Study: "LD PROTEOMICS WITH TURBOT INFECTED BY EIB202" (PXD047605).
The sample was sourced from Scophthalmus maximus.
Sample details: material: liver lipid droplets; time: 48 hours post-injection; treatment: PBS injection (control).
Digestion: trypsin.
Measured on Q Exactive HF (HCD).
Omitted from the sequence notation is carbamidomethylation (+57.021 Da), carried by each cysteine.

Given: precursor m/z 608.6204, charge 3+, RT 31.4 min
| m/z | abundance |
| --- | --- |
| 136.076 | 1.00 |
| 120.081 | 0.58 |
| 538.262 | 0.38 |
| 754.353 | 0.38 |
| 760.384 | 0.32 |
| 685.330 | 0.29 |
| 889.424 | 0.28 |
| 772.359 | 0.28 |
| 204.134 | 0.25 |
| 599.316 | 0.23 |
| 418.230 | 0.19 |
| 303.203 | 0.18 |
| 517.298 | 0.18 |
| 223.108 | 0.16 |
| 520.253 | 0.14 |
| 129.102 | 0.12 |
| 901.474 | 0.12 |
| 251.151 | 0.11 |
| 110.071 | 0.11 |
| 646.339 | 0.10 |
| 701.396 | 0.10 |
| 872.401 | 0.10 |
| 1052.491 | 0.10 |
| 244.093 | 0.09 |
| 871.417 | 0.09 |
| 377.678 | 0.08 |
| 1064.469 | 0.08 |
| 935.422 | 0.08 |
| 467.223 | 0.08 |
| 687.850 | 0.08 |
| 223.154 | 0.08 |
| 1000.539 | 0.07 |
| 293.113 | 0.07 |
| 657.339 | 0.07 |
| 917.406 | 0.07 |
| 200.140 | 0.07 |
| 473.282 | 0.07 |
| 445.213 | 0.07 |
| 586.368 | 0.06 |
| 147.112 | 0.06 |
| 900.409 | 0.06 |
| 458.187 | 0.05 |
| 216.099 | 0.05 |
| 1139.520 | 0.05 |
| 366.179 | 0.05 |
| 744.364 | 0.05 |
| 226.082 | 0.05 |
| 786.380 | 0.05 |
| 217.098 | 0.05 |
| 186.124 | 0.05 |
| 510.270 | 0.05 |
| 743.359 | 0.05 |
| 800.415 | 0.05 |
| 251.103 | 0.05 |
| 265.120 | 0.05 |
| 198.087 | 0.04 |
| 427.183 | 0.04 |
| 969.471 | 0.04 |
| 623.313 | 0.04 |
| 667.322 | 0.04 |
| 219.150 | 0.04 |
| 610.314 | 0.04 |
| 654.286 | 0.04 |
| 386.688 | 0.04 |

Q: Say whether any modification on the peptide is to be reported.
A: No.

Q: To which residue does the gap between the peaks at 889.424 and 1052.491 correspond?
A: Spacing 163.067 -> tyrosine (Y), residue mass 163.063.

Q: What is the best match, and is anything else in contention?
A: HIDTAFSYENEVDVGK (0.99)

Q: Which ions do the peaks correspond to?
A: 147.112 (y1), 204.134 (y2), 303.203 (y3), 418.230 (y4), 517.298 (y5), 646.339 (y6), 760.384 (y7), 889.424 (y8), 445.213 (y8(2+)), 1052.491 (y9), 1139.520 (y10), 251.151 (b2), 366.179 (b3), 467.223 (b4), 538.262 (b5), 685.330 (b6), 772.359 (b7), 386.688 (b7(2+)), 935.422 (b8), 1064.469 (b9), 654.286 (b11(2+)), 129.102 (y1-18), 186.124 (y2-18), 743.359 (y7-17), 871.417 (y8-18), 872.401 (y8-17), 520.253 (b5-18), 667.322 (b6-18), 754.353 (b7-18), 377.678 (b7-18(2+)), 917.406 (b8-18), 223.154 (a2), 510.270 (a5), 657.339 (a6), 744.364 (a7), 223.108 (int. SY-28), 226.082 (int. EN-18), 244.093 (int. EN), 251.103 (int. SY), 265.120 (int. YE-28), 293.113 (int. YE), 458.187 (int. NEVD), 110.071 (imm. H), 120.081 (imm. F), 136.076 (imm. Y)
Probable second peptide in the scan: QSVEADIANLR, charge 2, m/z 608.32; its peaks: 216.099 (b2), 473.282 (y4), 586.368 (y5), 701.396 (y6), 901.474 (y8), 1000.539 (y9)